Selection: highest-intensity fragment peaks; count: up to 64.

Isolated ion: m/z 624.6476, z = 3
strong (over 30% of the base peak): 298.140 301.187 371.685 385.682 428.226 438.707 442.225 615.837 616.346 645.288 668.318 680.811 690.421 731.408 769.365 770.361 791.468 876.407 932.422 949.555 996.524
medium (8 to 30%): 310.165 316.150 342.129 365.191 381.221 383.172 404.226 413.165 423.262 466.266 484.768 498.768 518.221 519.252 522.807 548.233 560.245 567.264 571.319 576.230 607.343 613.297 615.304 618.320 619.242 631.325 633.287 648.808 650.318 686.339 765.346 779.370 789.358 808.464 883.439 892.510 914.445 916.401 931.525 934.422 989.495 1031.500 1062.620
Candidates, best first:
#1 TYRPDHLIPEDAYPGK 0.90
Modifications: none
Molecular formula: C85H126N22O26
Calculated mass: 1870.9214 Da
Share of listed intensity explained: 38%
Precursor neutral mass: 1870.921 Da
Residues whose order the peaks leave open: T1-H6, D11-Y13, P14-K16
Labelled peaks:
y3	301.187
internal-PED	342.129
b6++	385.682
internal-PEDA	413.165
y8++	438.707
b7++	442.225
b8++	498.768
internal-PEDAY	576.230
y6	650.318
b6	770.361
y7	779.370
y8	876.407
b7	883.439
y9	989.495
b8	996.524
Likely also present: ADLGTTGPIIYK (2+), giving y3 423.262, y6 690.421, y7 791.468, y8 892.510, y10 1062.620

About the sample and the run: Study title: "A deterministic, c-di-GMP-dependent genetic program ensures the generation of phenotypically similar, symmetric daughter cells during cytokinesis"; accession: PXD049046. The sample was taken from Myxococcus xanthus. The sample: material: cells; treatment: biotin 100 µM and cephalexin 35 µg/ml; time: 4 h; medium: 1% CTT liquid medium; extract: streptavidin enrichment of biotinylated proteins, on-bead tryptic digest. Digestion of the proteins employed trypsin. Instrument: Orbitrap Exploris 480, HCD.